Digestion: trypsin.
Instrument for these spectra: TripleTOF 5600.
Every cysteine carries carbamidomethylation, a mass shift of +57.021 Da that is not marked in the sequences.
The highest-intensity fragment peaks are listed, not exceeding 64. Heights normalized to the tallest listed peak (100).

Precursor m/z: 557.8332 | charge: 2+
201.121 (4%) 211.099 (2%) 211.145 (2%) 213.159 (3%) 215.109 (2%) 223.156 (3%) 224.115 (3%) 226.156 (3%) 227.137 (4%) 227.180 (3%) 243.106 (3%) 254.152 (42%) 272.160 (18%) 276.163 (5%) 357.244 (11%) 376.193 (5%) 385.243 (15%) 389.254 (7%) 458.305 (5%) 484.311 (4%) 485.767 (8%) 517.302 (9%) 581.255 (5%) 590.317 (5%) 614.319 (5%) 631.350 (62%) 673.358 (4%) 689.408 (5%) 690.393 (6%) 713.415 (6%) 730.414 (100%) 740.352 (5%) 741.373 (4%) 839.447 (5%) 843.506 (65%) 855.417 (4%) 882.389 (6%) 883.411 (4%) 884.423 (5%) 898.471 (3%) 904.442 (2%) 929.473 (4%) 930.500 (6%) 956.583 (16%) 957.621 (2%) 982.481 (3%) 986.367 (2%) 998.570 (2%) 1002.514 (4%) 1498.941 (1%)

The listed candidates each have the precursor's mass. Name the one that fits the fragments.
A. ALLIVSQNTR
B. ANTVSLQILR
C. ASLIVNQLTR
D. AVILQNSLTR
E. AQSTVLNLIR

The answer is C. Count the b and y ions that match: 1 for A, 0 for B, 10 for C, 3 for D and 0 for E.

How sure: near certain, 99%
Peak identities:
y2	276.163
y3	389.254
y4	517.302
y5	631.350
y6	730.414
y7	843.506
y8	956.583
b3	272.160
b4	385.243
b5	484.311
y5-NH3	614.319
b3-H2O	254.152
int(SL)	201.121
int(IV)	213.159
int(NQ)	243.106